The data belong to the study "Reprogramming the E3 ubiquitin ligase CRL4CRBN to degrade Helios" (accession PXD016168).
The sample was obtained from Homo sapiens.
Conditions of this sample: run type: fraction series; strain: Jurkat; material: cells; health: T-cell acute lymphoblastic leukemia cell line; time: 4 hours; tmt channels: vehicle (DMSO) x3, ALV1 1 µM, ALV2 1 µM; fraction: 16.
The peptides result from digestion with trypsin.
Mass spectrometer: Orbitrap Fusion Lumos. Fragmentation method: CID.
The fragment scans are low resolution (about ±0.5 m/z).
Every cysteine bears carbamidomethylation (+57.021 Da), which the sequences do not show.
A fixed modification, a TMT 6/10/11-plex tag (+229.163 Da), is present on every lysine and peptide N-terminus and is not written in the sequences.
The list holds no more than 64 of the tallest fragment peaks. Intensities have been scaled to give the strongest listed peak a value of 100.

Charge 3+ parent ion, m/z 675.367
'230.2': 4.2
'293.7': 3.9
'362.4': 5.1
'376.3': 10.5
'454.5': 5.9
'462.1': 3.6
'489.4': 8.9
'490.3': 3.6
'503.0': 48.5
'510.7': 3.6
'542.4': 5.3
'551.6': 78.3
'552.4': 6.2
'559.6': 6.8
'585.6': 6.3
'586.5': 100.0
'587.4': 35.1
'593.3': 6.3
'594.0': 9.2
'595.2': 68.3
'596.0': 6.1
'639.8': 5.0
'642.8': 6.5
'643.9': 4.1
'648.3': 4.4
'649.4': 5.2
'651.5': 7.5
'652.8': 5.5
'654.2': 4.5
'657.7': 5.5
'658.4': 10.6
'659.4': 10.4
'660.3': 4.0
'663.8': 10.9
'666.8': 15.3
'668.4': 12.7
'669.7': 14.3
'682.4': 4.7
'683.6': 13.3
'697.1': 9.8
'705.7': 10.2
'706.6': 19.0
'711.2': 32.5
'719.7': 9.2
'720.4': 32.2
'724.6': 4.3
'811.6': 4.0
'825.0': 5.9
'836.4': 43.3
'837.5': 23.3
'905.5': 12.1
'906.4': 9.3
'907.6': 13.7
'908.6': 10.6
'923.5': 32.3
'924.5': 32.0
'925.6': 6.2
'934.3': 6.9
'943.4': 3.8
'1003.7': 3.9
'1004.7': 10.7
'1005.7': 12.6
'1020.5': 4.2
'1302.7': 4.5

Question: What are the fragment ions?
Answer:
- y3^2+, 293.7
- y1, 376.3
- y6^2+, 454.5
- y2, 489.4
- y2 13C, 490.3
- y7^2+, 503.0
- b7^2+, 510.7
- y8-H2O^2+, 542.4
- y8^2+, 551.6
- y3, 586.5
- y3 13C, 587.4
- b3, 593.3
- y9^2+, 595.2
- b10^2+, 651.5
- p-H2O^3+, 669.7
- y4-NH3, 706.6
- b11^2+, 719.7
- b5, 836.4
- b5 13C, 837.5
- b6-H2O, 905.5
- y6, 907.6
- b6, 923.5
- y7, 1004.7
- b7, 1020.5

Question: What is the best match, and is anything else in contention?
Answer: FSEQDSPPPSHPLK (0.99)

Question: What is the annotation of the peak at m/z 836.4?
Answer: m/z 836.4 corresponds to b5, i.e. the first 5 residues (FSEQD), charge 1+.